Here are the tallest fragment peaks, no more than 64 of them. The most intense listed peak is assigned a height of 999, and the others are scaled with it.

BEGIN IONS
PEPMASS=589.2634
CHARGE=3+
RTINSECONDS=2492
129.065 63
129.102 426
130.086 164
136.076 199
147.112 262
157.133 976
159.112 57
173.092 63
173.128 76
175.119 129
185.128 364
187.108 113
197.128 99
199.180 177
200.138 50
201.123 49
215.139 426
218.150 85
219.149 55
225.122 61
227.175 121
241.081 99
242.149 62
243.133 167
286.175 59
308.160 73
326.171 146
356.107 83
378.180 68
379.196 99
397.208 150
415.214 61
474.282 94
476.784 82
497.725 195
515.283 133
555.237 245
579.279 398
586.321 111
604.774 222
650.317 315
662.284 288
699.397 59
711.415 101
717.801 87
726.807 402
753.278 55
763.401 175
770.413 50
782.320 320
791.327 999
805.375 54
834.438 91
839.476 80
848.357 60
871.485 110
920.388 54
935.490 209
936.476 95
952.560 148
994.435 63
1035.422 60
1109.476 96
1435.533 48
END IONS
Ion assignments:
m/z 147.11: y1 +K
m/z 218.15: y2 +A
m/z 378.18: y3 +C(+57.02)
m/z 994.44: y8
m/z 497.73: y8^2+
m/z 1109.48: y9 +D
m/z 555.24: y9^2+
m/z 604.77: y10^2+ +V
m/z 662.28: y11^2+ +D
m/z 726.81: y12^2+ +E
m/z 791.33: y13^2+ +E
m/z 185.13: b2 +AL
m/z 129.10: y1-18
m/z 130.09: y1-17
m/z 200.14: y2-18
m/z 201.12: y2-17
m/z 717.80: y12-18^2+
m/z 782.32: y13-18^2+
m/z 157.13: a2
m/z 286.18: a3
Interpretation: ALEEDVDAMREEC(+57.02)AK, 99%
Modified residues: carbamidomethylation on C13 | Chemical formula: C70H116N20O29S2 | Precursor error: +1.4 ppm | Matched intensity: 51% | Bonds covered: 9 of 14 | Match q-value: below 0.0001
Likely also present: EITALAPSTM(+15.99)K (2+, m/z 589.31): b2 243.13, b4 415.21, y5 579.28, y6 650.32, y7 763.40, y8 834.44, y9 935.49

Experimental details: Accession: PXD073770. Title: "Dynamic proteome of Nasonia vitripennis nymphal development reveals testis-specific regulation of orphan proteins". The sample was prepared from Nasonia vitripennis. Enzyme used for proteolysis: trypsin. MS/MS acquired on Q Exactive HF.